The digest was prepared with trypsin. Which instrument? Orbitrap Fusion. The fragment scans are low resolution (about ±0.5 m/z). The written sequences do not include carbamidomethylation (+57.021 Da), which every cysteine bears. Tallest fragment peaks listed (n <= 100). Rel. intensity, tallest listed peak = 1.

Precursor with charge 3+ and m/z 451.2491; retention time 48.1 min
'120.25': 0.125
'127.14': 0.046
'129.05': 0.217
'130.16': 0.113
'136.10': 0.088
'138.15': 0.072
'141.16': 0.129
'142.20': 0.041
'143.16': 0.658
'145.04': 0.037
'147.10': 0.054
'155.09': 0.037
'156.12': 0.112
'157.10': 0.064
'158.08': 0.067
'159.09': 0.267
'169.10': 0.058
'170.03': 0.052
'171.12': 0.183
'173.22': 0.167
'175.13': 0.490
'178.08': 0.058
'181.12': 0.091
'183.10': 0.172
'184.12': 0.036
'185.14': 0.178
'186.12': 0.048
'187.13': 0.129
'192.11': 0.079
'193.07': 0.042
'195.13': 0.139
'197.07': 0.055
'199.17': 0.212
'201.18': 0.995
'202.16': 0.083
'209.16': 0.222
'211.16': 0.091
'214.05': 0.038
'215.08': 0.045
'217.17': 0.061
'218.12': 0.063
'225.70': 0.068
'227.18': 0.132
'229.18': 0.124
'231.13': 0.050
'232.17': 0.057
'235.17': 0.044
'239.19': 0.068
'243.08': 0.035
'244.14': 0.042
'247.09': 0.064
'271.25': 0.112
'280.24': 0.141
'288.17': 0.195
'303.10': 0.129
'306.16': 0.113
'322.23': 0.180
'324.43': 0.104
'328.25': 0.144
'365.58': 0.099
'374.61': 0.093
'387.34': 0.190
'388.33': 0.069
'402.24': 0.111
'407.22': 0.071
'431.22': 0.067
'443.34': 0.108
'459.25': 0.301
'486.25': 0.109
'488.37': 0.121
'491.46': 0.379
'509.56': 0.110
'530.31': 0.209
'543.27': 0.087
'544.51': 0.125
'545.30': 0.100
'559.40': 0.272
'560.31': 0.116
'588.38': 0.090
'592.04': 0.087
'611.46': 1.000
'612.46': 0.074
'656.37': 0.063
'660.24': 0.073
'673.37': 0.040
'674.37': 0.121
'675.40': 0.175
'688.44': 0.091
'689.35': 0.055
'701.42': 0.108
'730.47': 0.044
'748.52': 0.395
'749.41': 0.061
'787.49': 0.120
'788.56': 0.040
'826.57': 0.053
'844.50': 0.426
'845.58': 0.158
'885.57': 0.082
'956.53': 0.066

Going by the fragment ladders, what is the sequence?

Converting the precursor at m/z 451.2491 (3+) to neutral mass gives 1350.725 Da.

The y series is read from the C-terminus and starts from water plus a proton (19.018):
y1 175.13: +156.11 = R
y2 288.17: +113.04 = L/I
y3 387.34: +99.17 = V
y4 488.37: +101.03 = T
y5 559.40: +71.03 = A
y6 674.37: +114.97 = D
y7 787.49: +113.12 = L/I
y8 844.50: +57.01 = G
Step from the final y ion to the whole peptide (MH+): 507.23 = an unassigned stretch

From these steps alone: {507.23}GLDATVLR. I and L are not distinguished.

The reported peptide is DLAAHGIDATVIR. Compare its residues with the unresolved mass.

Gap 507.23 -> DLAAH (507.244)
Calculated mass 1350.726 Da; observed 1350.725 Da.

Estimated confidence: confident, 99%
What each peak is:
mz,ion
175.13,y1
288.17,y2
387.34,y3
488.37,y4
559.40,y5
280.24,y5^2
674.37,y6
787.49,y7
844.50,y8
491.46,y9^2
229.18,b2
158.08,y1-17
656.37,y6-18
211.16,b2-18
201.18,a2
388.33,y3 iso1
560.31,y5 iso1
788.56,y7 iso1
845.58,y8 iso1